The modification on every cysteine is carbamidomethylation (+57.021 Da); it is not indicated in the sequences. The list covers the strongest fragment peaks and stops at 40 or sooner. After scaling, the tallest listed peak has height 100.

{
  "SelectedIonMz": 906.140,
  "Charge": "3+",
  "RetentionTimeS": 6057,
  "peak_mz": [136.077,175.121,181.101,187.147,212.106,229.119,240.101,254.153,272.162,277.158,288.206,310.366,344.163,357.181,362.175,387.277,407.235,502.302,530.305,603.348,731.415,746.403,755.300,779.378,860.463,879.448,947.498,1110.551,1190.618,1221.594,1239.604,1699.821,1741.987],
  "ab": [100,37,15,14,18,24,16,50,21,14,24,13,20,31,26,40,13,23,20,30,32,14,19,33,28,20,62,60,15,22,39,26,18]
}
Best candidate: GTLYIVEQIPTYVEYSEQTDVLR (99%)
Molecular formula: C123H190N28O41 | Bond coverage: 12 of 22 | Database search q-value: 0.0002 | From protein: Phospholipase B-like 1 (PLBD1, Q6P4A8) | Taxon: Homo sapiens | Measured neutral mass: 2715.398 Da
Peaks accounted for:
mz,ion
175.121,y(1)
288.206,y(2)
387.277,y(3)
502.302,y(4)
603.348,y(5)
731.415,y(6)
860.463,y(7)
947.498,y(8)
1110.551,y(9)
1239.604,y(10)
1699.821,y(14)
272.162,b(3)
1221.594,y(10)-18
254.153,b(3)-18
530.305,b(5)-18
229.119,int(VE)
277.158,int(LY)
344.163,int(PTY-18)
357.181,int(VEQ)
362.175,int(PTY)
136.077,immonium Y

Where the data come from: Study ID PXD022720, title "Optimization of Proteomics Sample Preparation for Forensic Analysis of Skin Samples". The biological source of the sample is Homo sapiens. Sample details: material: epidermal skin (pooled from donors); extract: ProteaseMAX surfactant; time: 16 h trypsin digestion; digestion temperature: 37 °C. The sample was digested using trypsin. The mass spectrometer was Q Exactive.